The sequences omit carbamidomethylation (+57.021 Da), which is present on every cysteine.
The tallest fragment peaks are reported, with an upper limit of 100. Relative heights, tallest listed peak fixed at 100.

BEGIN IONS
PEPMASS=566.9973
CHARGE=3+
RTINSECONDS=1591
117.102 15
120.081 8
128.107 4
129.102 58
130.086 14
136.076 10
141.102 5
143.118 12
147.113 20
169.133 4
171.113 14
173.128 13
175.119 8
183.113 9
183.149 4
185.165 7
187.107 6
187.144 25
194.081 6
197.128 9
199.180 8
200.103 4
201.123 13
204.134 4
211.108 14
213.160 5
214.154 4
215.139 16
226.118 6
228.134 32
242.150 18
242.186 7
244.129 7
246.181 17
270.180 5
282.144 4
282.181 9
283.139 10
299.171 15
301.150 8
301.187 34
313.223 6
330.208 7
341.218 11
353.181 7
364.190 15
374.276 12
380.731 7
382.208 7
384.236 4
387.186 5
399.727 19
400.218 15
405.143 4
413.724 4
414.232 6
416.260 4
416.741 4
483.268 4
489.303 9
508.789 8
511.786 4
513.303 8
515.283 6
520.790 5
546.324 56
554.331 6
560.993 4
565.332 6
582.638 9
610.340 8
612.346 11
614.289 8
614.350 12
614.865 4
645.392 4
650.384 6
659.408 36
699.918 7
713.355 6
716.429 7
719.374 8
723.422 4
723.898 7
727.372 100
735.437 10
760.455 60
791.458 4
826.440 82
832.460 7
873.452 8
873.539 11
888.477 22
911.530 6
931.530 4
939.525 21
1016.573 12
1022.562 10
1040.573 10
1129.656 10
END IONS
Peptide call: INRVEDVLTLGDKVK (confident)
Modified residues: none | Formula: C74H131N21O24 | Error: +1.5 ppm | Explained intensity: 60% | Cleavages seen: 12 of 14 | Taxon: Roseburia intestinalis
Assigned peaks: 129.10 -> y1-H2O | 130.09 -> y1-NH3 | 143.12 -> internal-LG-CO | 147.11 -> y1 | 171.11 -> internal-LG | 185.17 -> internal-VL-CO | 187.14 -> internal-LT-CO | 197.13 -> internal-LT-H2O | 211.11 -> b2-NH3 | 213.16 -> internal-VL | 215.14 -> internal-LT | 228.13 -> b2 | 244.13 -> internal-DK | 246.18 -> y2 | 301.15 -> internal-GDK | 330.21 -> y6 2+ | 364.19 -> b6 2+ | 374.28 -> y3 | 380.73 -> y7 2+ | 384.24 -> b3 | 387.19 -> internal-TLGD | 400.22 -> internal-GDKV | 413.72 -> b7 2+ | 414.23 -> internal-LGDK | 489.30 -> y4 | 511.79 -> b9-H2O 2+ | 520.79 -> b9 2+ | 546.32 -> y5 | 560.99 -> prec-H2O 3+ | 612.35 -> b5 | 659.41 -> y6 | 727.37 -> b6 | 760.46 -> y7 | 826.44 -> b7 | 873.54 -> y8 | 911.53 -> a8 | 939.53 -> b8 | 1022.56 -> b9-H2O | 1040.57 -> b9

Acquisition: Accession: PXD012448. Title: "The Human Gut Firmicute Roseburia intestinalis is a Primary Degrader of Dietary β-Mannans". The sample is from Roseburia intestinalis L1-82. Conditions of this sample: strain: L1-82; genome: PRJNA30005; medium: YCFA with 0.5% glucose; time: mid-exponential phase. Cleavage enzyme: trypsin. MS instrument: Q Exactive | fragmentation: HCD.